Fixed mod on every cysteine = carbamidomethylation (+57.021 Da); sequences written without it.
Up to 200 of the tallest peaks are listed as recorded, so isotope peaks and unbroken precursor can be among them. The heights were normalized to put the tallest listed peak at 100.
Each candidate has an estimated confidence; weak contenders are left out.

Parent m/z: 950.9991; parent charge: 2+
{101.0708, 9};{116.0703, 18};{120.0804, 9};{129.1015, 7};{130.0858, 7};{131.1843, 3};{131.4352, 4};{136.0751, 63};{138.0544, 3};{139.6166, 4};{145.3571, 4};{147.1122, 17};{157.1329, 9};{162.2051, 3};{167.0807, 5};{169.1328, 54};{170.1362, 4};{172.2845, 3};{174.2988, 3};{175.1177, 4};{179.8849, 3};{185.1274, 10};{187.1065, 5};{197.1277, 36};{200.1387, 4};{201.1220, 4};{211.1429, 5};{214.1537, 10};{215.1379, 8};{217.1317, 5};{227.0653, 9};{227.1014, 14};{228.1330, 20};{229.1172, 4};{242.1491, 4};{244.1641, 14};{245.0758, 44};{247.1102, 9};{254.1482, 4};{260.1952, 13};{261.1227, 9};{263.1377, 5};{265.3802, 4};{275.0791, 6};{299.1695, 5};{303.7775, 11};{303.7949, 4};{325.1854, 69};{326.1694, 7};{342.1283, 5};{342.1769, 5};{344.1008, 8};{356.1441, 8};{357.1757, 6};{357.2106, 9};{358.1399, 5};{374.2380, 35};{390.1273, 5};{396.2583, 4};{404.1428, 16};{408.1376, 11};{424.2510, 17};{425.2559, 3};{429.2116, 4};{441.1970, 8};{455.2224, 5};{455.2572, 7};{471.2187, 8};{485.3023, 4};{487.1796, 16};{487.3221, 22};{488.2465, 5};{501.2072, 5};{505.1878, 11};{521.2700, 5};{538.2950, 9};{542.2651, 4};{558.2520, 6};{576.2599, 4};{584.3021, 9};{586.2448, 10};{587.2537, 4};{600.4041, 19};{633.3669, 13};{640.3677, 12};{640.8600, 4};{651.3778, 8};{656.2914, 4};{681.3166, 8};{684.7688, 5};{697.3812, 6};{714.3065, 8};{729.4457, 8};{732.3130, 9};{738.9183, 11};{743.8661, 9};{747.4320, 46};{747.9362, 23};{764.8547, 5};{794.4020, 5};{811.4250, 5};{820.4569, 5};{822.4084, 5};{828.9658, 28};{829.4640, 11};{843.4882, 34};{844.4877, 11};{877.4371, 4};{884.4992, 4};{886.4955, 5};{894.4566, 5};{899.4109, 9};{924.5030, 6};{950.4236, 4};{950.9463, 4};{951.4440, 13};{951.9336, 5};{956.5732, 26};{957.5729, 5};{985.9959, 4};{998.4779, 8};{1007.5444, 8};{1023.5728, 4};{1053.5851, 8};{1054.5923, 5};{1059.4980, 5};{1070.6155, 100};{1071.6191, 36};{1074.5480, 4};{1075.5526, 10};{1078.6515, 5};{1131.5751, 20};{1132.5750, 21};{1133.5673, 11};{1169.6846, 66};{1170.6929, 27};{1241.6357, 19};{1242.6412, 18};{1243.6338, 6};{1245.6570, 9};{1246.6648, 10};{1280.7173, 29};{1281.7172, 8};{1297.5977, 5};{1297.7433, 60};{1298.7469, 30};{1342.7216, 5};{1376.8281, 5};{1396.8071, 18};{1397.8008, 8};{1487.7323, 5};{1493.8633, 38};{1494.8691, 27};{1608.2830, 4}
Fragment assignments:
101.0708  immonium Q
129.1015  y1-H2O
130.0858  y1-NH3
136.0751  immonium Y
147.1122  y1
169.1328  int(PV-CO)
170.1362  int(PV-CO) iso1
197.1277  int(PV)
200.1387  int(VQ-CO)
227.0653  b2-H2O
228.1330  int(VQ)
245.0758  b2
260.1952  y2
261.1227  int(YP)
325.1854  int(PVQ)
342.1769  int(QVN)
357.1757  int(LNE)
357.2106  y3-NH3
374.2380  y3
390.1273  b3-H2O
408.1376  b3
424.2510  int(PVQV)
425.2559  int(PVQV) iso1
455.2572  int(QVNL)
471.2187  int(NLNE)
487.1796  b4-H2O
487.3221  y4
488.2465  int(YPVQ)
505.1878  b4
538.2950  int(PVQVN)
586.2448  b5-H2O
587.2537  b5-H2O iso1
600.4041  y5
640.3677  y11-H2O++
640.8600  y11-NH3++
651.3778  int(PVQVNL)
714.3065  b6-H2O
729.4457  y6
732.3130  b6
738.9183  y13-NH3++
747.4320  y13++
747.9362  y13++ iso1
820.4569  y14-NH3++
828.9658  y14++
829.4640  y14++ iso1
843.4882  y7
844.4877  y7 iso1
956.5732  y8
957.5729  y8 iso1
1053.5851  y9-NH3
1054.5923  y9-NH3 iso1
1070.6155  y9
1071.6191  y9 iso1
1169.6846  y10
1170.6929  y10 iso1
1280.7173  y11-NH3
1281.7172  y11-NH3 iso1
1297.7433  y11
1298.7469  y11 iso1
1396.8071  y12
1397.8008  y12 iso1
1493.8633  y13
1494.8691  y13 iso1
Peptide: EDYPVQVNLNELLNIK
Confidence: secure
Molecular formula: C85H137N21O28
Theoretical neutral mass: 1899.9942 Da
Precursor error: -5.5 ppm
Matched intensity: 67%
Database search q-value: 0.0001
Precursor neutral mass: 1899.984 Da
Specificity: one end was not made by the enzyme
Order not shown by the fragments: E1-D2

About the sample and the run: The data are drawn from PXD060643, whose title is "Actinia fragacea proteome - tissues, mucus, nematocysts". The biological material was derived from Actinia fragacea. The sample: extract: SDT buffer protein extract, trypsin digest. Proteins were proteolysed with trypsin. Acquisition details: instrument Q Exactive HF, fragmentation HCD.